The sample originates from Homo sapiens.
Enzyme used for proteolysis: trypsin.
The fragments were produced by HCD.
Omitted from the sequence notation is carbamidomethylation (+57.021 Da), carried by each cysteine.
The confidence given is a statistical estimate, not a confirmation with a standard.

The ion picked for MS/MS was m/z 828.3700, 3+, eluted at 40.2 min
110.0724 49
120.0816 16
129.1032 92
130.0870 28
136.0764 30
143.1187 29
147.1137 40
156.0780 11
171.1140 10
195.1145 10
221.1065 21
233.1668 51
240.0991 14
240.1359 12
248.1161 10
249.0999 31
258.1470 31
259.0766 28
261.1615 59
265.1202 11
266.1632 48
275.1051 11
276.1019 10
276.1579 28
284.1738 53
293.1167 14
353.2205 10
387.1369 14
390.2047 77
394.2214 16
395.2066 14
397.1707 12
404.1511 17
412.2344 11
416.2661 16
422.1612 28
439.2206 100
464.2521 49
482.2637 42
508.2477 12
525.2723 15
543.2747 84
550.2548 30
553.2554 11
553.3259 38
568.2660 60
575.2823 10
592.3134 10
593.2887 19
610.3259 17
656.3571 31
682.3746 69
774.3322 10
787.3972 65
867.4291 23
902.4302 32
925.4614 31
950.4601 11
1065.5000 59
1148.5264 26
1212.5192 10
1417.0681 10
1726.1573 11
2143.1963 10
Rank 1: QLKEQQEMQQM[Oxidation]YDMIMQHK
Reliability: 80%
Alternative assignments: QLKEQQEM[Oxidation]QQMYDMIMQHK (10%)
Protein: SURP and G-patch domain-containing protein 1 (SUGP1, Q8IWZ8) | Position in protein: 444-462 | Precursor neutral mass: 2482.088 Da
Ion assignments for the leading candidate:
y(1) +K	147.1137
y(2) +H	284.1738
y(3) +Q	412.2344
y(4) +M	543.2747
y(5) +I	656.3571
y(6) +M	787.3972
y(7) +D	902.4302
y(8) +Y	1065.5000
y(9) +M[Oxidation]	1212.5192
b(8) 2+	508.2477
y(1)-H2O	129.1032
y(1)-NH3	130.0870
y(2)-H2O	266.1632
y(3)-H2O	394.2214
y(3)-NH3	395.2066
y(9)-CH4SO	1148.5264
b(3)-NH3	353.2205
b(4)-NH3	482.2637
b(5)-NH3	610.3259
b(7)-NH3	867.4291
int. MQH	397.1707
Imm-H	110.0724
Imm-Y	136.0764